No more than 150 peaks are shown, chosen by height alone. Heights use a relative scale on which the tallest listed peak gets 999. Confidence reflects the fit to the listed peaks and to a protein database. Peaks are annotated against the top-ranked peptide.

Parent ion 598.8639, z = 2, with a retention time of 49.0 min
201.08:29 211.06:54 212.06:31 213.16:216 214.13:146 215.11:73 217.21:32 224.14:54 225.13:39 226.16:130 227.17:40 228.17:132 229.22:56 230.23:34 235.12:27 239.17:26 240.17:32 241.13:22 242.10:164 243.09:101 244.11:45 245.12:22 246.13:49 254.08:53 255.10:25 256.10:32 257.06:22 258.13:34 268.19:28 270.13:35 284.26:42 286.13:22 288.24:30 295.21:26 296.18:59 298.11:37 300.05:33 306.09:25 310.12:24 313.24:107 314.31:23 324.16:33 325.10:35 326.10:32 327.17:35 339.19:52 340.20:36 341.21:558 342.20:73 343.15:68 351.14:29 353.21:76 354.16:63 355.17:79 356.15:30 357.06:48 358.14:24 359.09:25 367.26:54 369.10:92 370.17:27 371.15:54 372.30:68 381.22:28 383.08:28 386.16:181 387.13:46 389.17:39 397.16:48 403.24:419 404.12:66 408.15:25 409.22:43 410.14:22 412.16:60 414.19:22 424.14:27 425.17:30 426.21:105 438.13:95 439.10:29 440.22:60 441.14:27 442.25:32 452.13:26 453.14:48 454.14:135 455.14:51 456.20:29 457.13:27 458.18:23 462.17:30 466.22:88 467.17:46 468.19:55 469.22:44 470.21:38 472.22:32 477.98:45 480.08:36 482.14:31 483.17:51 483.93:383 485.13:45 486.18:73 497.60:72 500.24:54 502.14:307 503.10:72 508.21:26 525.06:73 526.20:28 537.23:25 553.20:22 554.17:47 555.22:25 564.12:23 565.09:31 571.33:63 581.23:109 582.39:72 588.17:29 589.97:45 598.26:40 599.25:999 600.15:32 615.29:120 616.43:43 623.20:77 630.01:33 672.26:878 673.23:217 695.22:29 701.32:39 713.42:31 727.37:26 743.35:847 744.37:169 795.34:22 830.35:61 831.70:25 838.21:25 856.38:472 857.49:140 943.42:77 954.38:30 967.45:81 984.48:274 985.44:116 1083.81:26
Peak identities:
  306.09 y2 +MR
  403.24 y3 +P
  502.14 y4 +V
  615.29 y5 +I
  672.26 y6 +G
  743.35 y7 +A
  856.38 y8 +L
  984.48 y9 +Q
  213.16 b2 +LV
  341.21 b3 +Q
  454.14 b4 +L
  386.16 y3-NH3
  967.45 y9-NH3
  324.16 b3-NH3
  313.24 a3
  426.21 a4
  387.13 y3-NH3+i
  404.12 y3+i
  455.14 b4+i
  503.10 y4+i
  616.43 y5+i
  673.23 y6+i
  744.37 y7+i
  857.49 y8+i
  985.44 y9+i
Best match: LVQLAGIVPMR
Match probability: 0.99
PTMs: none; Chemical formula: C54H97N15O13S; Theoretical neutral mass: 1195.7111 Da; Explained intensity: 45%; Bond coverage: 8 of 10; Organism: Bacillus subtilis; Measured neutral mass: 1195.713 Da

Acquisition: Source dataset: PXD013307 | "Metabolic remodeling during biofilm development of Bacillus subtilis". The sample was taken from Bacillus subtilis subsp. subtilis NCIB 3610 = ATCC 6051 = DSM 10. The sample: strain: NCIB 3610; material: pellicle biofilm cells; time: 28 h. Protease for the digest: trypsin. Peptide fragmentation: HCD. The fragment scans are low resolution (about ±0.5 m/z).